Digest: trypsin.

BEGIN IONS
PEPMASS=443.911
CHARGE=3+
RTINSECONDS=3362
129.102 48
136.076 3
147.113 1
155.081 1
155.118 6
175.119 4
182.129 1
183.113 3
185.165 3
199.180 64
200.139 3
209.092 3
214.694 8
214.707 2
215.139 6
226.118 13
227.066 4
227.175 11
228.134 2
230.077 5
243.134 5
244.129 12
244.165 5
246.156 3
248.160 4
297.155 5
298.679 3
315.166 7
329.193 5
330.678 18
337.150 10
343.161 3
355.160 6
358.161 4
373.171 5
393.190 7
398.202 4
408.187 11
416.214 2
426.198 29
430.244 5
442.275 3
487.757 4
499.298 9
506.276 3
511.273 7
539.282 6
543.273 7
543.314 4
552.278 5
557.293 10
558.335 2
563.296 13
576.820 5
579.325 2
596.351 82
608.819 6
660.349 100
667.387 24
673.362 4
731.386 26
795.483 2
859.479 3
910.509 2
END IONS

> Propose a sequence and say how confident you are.
LLEDKAPGIM[Oxidation]AR
Confidence: 0.99

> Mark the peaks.
155.081 = int PG; 175.119 = y1; 199.180 = a2; 200.139 = int KA; 215.139 = int LE-28; 226.118 = int APG; 227.175 = b2; 243.134 = int LE; 244.129 = int DK; 246.156 = y2; 298.679 = y6-64^2+; 315.166 = int DKA; 329.193 = y3-64; 330.678 = y6^2+; 355.160 = int EDK-18; 358.161 = int LED; 373.171 = int EDK; 393.190 = y3; 430.244 = y8^2+; 442.275 = y4-64; 487.757 = y9^2+; 499.298 = y5-64; 506.276 = y4; 543.273 = y10-18^2+; 552.278 = y10^2+; 563.296 = y5; 576.820 = y11-64^2+; 596.351 = y6-64; 608.819 = y11^2+; 660.349 = y6; 667.387 = y7-64; 731.386 = y7; 795.483 = y8-64; 859.479 = y8; 910.509 = y9-64

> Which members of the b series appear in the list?
b2.

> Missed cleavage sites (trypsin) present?
1, C-terminal to K5.

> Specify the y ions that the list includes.
y1, y2, y3, y4, y5, y6, y7, y8, y9, y10 and y11.